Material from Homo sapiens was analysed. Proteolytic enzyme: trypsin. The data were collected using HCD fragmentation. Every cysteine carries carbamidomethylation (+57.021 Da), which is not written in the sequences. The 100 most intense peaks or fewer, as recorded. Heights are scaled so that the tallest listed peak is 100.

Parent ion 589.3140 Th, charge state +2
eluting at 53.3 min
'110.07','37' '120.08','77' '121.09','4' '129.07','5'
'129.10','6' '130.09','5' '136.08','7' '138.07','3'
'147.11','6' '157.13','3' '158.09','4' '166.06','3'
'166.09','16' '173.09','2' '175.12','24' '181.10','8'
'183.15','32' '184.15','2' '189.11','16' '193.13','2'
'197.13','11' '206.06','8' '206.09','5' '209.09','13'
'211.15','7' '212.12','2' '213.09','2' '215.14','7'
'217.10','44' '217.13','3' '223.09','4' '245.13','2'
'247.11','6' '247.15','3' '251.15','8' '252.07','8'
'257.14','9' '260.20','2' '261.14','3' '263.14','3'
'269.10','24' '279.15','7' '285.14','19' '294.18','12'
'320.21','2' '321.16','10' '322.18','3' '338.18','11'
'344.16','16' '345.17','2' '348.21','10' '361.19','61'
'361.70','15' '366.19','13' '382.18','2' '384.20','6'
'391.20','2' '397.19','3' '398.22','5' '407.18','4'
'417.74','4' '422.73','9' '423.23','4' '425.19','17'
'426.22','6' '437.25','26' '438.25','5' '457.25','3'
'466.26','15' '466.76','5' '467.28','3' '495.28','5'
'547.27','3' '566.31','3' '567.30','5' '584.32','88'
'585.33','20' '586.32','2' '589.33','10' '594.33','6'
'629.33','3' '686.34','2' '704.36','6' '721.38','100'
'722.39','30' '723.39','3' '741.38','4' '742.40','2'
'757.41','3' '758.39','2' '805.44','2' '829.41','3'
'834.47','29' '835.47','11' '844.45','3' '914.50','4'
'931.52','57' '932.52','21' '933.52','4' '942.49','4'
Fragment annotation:
110.07  imm H
120.08  imm F
121.09  imm F isotope
136.08  imm Y
158.09  y1-NH3
175.12  y1
183.15  internal PI-CO
184.15  internal PI-CO isotope
211.15  internal PI
217.13  internal FP-CO
245.13  internal FP
247.11  b2
247.15  internal FV
251.15  internal IH
257.14  internal HF-CO
263.14  internal VY
285.14  internal HF
321.16  y2-NH3
338.18  y2
344.16  b3
345.17  b3 isotope
348.21  internal PIH
361.19  y5++
361.70  y5++ isotope
384.20  internal HFV
398.22  internal IHF
417.74  y6++
437.25  y3
438.25  y3 isotope
466.26  y7++
466.76  y7++ isotope
495.28  internal FPIH
547.27  internal HFVY
566.31  y4-H2O
567.30  y4-NH3
584.32  y4
585.33  y4 isotope
586.32  y4 2nd isotope
704.36  y5-NH3
721.38  y5
722.39  y5 isotope
723.39  y5 2nd isotope
741.38  b6
757.41  internal PIHFVY
834.47  y6
835.47  y6 isotope
914.50  y7-NH3
931.52  y7
932.52  y7 isotope
933.52  y7 2nd isotope
Interpretation: [Acetyl]-GFPIHFVYR
Chance of being right: 99%
Other possibilities: -
Modified residues: acetylation on the N-terminus | Source protein: Centrosomal protein of 76 kDa (CEP76, Q8TAP6) | Neutral mass: 1176.613 Da